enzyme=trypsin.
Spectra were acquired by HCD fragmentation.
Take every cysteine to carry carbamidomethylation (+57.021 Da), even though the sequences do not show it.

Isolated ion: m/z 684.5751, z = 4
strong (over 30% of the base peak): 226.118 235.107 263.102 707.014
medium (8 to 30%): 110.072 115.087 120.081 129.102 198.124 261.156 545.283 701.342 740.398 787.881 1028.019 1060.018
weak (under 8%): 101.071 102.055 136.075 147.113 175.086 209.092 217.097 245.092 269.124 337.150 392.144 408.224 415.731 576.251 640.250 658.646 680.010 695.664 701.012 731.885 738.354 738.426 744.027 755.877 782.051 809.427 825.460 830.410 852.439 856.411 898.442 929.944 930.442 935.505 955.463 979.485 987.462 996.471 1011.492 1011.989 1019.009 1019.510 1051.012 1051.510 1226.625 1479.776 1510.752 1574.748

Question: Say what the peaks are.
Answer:
y1 +K	147.113
y2 +N	261.156
y3 +F	408.224
y4 +H	545.283
y7 +GLD	830.410
y10 +PWL	1226.625
y12 +PR	1479.776
y12++	740.398
y14++ +SH	852.439
y17++ +GNM(+15.99)	1011.492
y18++ +P	1060.018
y18+++	707.014
y20+++ +PQ	782.051
b2 +DF	263.102
b3 +E	392.144
y1-H2O	129.102
y12-NH3++	731.885
y18-CH4SO++	1028.019
y18-H2O++	1051.012
y18-NH3++	1051.510
b2-H2O	245.092
a2	235.107
int(PQ-CO)	198.124
int(PQ)	226.118
int(PGN)	269.124
int(PGNM(+15.99)SH)	640.250
Q immonium	101.071
E immonium	102.055
H immonium	110.072
F immonium	120.081
y17++ isotope	1011.989

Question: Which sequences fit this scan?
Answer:
#1 DFEPQPGNM(+15.99)SHPRPWLGLDHFNK: confident